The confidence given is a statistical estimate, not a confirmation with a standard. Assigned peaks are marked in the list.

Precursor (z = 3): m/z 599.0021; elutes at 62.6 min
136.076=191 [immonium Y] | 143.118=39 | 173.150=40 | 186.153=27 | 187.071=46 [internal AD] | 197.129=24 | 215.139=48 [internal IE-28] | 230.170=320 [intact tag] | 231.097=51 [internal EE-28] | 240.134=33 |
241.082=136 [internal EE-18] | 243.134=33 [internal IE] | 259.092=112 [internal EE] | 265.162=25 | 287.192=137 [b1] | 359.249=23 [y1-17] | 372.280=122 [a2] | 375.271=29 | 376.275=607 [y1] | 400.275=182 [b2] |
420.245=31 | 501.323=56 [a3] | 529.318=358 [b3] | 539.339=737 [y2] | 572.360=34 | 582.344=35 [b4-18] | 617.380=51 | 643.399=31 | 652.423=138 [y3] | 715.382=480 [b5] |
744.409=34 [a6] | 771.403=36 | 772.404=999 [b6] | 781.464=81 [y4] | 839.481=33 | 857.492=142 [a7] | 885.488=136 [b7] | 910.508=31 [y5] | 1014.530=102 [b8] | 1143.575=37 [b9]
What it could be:
1) [TMT6plex]-GIEADGIEELYK[TMT6plex] | 0.50
2) [TMT6plex]-GIEADGLEELYK[TMT6plex] | 0.50
Precursor neutral mass: 1793.984 Da

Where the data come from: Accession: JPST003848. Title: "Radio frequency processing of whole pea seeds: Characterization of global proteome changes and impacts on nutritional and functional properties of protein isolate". The sample was taken from Lathyrus oleraceus subsp. oleraceus. Sample conditions: material: seed protein isolate. Protease for the digest: trypsin. Instrument: Q Exactive; fragmentation: HCD.